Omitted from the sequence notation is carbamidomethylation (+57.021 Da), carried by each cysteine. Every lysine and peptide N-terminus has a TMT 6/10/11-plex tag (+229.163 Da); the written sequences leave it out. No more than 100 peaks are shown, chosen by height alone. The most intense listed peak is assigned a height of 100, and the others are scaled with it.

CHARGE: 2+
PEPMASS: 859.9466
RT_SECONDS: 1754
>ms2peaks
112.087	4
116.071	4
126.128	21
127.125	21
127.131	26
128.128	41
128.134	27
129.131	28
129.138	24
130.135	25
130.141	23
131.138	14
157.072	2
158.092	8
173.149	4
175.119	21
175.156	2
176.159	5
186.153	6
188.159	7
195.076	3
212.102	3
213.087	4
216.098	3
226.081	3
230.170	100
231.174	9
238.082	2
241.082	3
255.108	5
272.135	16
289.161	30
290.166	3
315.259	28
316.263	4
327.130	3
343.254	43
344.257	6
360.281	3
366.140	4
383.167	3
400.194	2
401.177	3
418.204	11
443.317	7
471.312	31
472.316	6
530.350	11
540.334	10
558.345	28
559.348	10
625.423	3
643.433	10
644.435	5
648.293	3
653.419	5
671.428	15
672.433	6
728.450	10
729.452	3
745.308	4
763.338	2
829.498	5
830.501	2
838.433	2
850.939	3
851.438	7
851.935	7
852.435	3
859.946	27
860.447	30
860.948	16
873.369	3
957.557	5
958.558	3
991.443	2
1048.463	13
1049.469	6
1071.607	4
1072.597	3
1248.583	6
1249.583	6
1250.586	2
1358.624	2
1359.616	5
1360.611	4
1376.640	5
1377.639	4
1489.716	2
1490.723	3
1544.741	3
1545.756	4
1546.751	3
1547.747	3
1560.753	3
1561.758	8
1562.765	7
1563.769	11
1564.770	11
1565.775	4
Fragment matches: none
Leading candidate: unknown
Neutral mass: 1717.879 Da

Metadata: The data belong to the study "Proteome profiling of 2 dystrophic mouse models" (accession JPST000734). The sample derives from Mus musculus. Sample conditions: strain: C57BL/6 background; material: tibialis anterior muscle; health: mixed: healthy and Duchenne muscular dystrophy models; multiplexed genotypes: wild type, mdx, mdx52 (3 mice each); fraction: IEF fraction 51. The digest was prepared with trypsin. Measured on Q Exactive (HCD).